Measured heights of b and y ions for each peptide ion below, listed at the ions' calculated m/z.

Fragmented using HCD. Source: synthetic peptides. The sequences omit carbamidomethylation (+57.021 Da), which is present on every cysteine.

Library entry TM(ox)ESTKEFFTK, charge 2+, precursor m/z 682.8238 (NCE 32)
[147.113] 69 [y(1)]
[248.160] 100 [y(2)]
[249.090] 76 [b(2)]
[378.133] 25 [b(3)]
[395.229] 42 [y(3)]
[465.165] 11 [b(4)]
[494.261] 16 [y(8) 2+]
[542.297] 52 [y(4)]
[558.782] 23 [y(9) 2+]
[632.300] 27 [y(10) 2+]
[671.340] 35 [y(5)]
[799.435] 31 [y(6)]
[823.350] 20 [b(7)]
[900.483] 32 [y(7)]
[987.515] 74 [y(8)]
[1116.557] 82 [y(9)]

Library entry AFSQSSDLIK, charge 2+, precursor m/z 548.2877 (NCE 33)
[147.113] 17 [y(1)]
[219.113] 37 [b(2)]
[260.197] 9 [y(2)]
[306.145] 5 [b(3)]
[373.281] 9 [y(3)]
[395.719] 2 [y(7) 2+]
[439.235] 2 [y(8) 2+]
[488.308] 4 [y(4)]
[512.769] 2 [y(9) 2+]
[575.340] 12 [y(5)]
[662.372] 60 [y(6)]
[790.430] 15 [y(7)]
[877.463] 100 [y(8)]
[1024.531] 2 [y(9)]

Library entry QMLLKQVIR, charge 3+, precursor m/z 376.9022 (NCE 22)
[175.119] 22 [y(1)]
[194.139] 3 [y(3) 2+]
[258.169] 13 [y(4) 2+]
[260.106] 7 [b(2)]
[288.203] 50 [y(2)]
[322.216] 78 [y(5) 2+]
[373.190] 8 [b(3)]
[378.758] 79 [y(6) 2+]
[387.271] 75 [y(3)]
[435.300] 100 [y(7) 2+]
[486.274] 4 [b(4)]
[500.820] 26 [y(8) 2+]
[515.330] 84 [y(4)]
[614.369] 9 [b(5)]
[643.425] 26 [y(5)]
[756.509] 9 [y(6)]

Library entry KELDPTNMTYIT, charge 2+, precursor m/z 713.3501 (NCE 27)
[120.066] 12 [y(1)]
[233.150] 29 [y(2)]
[371.229] 4 [b(3)]
[396.213] 4 [y(3)]
[486.256] 17 [b(4)]
[515.747] 15 [b(9) 2+]
[597.279] 21 [b(10) 2+]
[653.821] 18 [b(11) 2+]
[684.356] 5 [b(6)]
[798.399] 11 [b(7)]
[929.440] 12 [b(8)]
[1030.487] 34 [b(9)]
[1193.551] 100 [b(10)]
[1306.635] 9 [b(11)]

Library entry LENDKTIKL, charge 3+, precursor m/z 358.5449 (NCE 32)
[132.102] 48 [y(1)]
[187.144] 14 [y(3) 2+]
[243.134] 20 [b(2)]
[260.197] 100 [y(2)]
[359.229] 7 [y(6) 2+]
[373.281] 11 [y(3)]
[416.250] 6 [y(7) 2+]
[471.766] 22 [b(8) 2+]
[474.329] 19 [y(4)]
[480.772] 8 [y(8) 2+]
[602.424] 17 [y(5)]
[701.346] 17 [b(6)]
[717.451] 22 [y(6)]
[831.493] 5 [y(7)]